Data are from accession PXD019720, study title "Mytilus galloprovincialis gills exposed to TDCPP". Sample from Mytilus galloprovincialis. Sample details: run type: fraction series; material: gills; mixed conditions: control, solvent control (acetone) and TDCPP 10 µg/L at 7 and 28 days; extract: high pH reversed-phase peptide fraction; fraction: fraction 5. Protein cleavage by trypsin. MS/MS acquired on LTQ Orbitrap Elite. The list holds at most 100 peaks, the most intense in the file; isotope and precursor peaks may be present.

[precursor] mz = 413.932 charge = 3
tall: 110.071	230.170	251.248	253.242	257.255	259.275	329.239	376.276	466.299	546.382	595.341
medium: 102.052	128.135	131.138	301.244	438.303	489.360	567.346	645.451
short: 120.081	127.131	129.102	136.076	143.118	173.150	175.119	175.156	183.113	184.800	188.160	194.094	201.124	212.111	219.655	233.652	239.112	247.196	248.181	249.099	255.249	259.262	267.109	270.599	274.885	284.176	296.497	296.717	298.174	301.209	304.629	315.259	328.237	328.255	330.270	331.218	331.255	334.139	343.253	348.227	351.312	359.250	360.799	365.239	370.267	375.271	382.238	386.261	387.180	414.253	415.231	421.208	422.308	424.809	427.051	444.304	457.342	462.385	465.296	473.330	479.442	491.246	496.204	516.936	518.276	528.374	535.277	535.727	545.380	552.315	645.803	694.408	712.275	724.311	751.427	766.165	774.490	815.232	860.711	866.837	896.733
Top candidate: [TMT6plex]-VHEVGIK[TMT6plex] (firm, 99%)
PTMs: a TMT 6/10/11-plex tag on the N-terminus and a TMT 6/10/11-plex tag on K7
Elemental formula: C51[13C]8H100N12[15N]2O14
Theoretical neutral mass: 1238.7753 Da
Share of listed intensity explained: 70%
Backbone bonds with an ion: 6 of 6
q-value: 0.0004
Observed mass: 1238.774 Da
Order taken from the database: none
Labelled peaks:
  376.276 y1
  489.360 y2
  546.382 y3
  645.451 y4
  774.490 y5
  329.239 b1
  466.299 b2
  233.652 b2 2+
  595.341 b3
  298.174 b3 2+
  694.408 b4
  751.427 b5
  359.250 y1-NH3
  528.374 y3-H2O
  301.244 a1
  438.303 a2
  567.346 a3
  239.112 internal-HE-CO
  249.099 internal-HE-H2O
  267.109 internal-HE
  110.071 immonium H
  230.170 cleaved tag
  127.131 tag reporter
  128.135 tag reporter
  131.138 tag reporter